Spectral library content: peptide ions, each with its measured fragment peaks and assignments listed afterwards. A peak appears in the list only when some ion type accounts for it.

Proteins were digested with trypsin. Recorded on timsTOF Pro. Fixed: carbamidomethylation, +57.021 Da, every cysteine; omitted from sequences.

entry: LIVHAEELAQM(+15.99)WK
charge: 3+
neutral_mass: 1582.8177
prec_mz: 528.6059
peak_mz: [308.166, 333.184, 416.225, 467.181, 480.221, 534.331, 590.267, 591.254, 608.284, 615.319, 663.376, 679.319, 764.422, 792.417, 905.500, 921.452, 1057.524, 1121.523, 1122.523]
rel: [0.189, 0.084, 0.235, 0.079, 0.308, 0.175, 0.132, 0.320, 0.302, 0.563, 0.243, 0.906, 0.146, 1.000, 0.151, 0.119, 0.231, 0.108, 0.112]
ann: ["int VHA", "y2+", "y3-CH4SO+", "int HAEE", "y3+", "b5+", "y4-H2O+", "y4-NH3+", "y4+", "y5-CH4SO+", "b6+", "y5+", "a7+", "b7+", "b8+", "y7+", "y9-CH4SO+", "y9+", "y9+ iso1"]
Assignment confidence: 0.99

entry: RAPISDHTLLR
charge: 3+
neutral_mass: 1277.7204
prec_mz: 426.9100
peak_mz: [253.090, 271.172, 325.192, 369.208, 401.282, 410.283, 420.905, 430.720, 438.276, 484.320, 485.299, 497.314, 502.328, 507.296, 508.282, 525.307, 621.375, 622.321, 623.307, 639.385, 640.334, 749.400, 754.413, 777.397, 823.435, 841.442, 954.524]
rel: [0.039, 0.071, 0.059, 0.047, 0.308, 0.456, 0.036, 0.052, 0.383, 0.055, 0.047, 0.105, 0.802, 0.137, 0.049, 0.169, 0.116, 0.120, 0.137, 0.228, 1.000, 0.055, 0.094, 0.036, 0.074, 0.130, 0.053]
ann: ["int DH", "y2-NH3+", "b3+", "int APIS", "y3+", "a4+", "parent-H2O+++", "b8-H2O++", "b4+", "y4-H2O+", "y4-NH3+", "a5+", "y4+", "b5-H2O+", "b5-NH3+", "b5+", "y5-H2O+", "b6-H2O+", "b6-NH3+", "y5+", "b6+", "a7+", "y6+", "b7+", "y7-H2O+", "y7+", "y8+"]
Assignment confidence: 0.99

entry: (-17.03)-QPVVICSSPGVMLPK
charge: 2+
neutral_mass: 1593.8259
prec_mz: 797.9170
peak_mz: [244.162, 280.164, 357.246, 379.229, 407.225, 492.313, 498.265, 520.305, 538.258, 594.803, 680.335, 741.424, 828.458, 836.387, 915.487, 1057.507, 1075.520, 1188.610]
rel: [0.114, 0.080, 0.114, 0.760, 1.000, 0.152, 0.105, 0.559, 0.051, 0.055, 0.168, 0.366, 0.225, 0.108, 0.354, 0.057, 0.644, 0.153]
ann: ["y2+", "a3+", "y3+", "a4+", "b4+", "a5+", "int PGVML", "b5+", "y10++", "y11++", "b6+", "y7+", "y8+", "b8-H2O+", "y9+", "y10-H2O+", "y10+", "y11+"]
Assignment confidence: 0.99